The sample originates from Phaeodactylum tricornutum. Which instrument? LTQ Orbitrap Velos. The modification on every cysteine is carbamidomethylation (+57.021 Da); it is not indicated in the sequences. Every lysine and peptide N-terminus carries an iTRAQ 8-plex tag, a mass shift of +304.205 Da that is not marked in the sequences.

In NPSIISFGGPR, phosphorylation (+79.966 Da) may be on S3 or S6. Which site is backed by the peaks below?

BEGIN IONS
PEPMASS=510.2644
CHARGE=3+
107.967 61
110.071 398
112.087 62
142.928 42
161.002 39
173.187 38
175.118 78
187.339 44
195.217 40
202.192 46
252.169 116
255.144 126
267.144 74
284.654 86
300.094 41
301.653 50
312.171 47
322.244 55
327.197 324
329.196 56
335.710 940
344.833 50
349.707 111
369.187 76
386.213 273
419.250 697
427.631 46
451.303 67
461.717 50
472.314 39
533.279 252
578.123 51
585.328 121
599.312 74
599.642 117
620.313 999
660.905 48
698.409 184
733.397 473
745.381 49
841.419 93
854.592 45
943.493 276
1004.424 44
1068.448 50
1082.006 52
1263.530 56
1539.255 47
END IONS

When tested against y6 at 620.313 and y7 at 733.397, the placement at S3 holds and the placement at S6 does not. The modified site is S3, giving NPS[+79.9663]IISFGGPR.

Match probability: 0.99
What each peak is: y6 (620.31), b1 (419.25), y7 (733.40), y4 (386.21), y5 (533.28), b4-H3PO4 (698.41), y2-NH3 (255.14), b3-H3PO4 (585.33), y1 (175.12), y4-NH3 (369.19), y5++ (267.14), R-NH3 immonium (112.09), y3 (329.20), y6-H2O++ (301.65)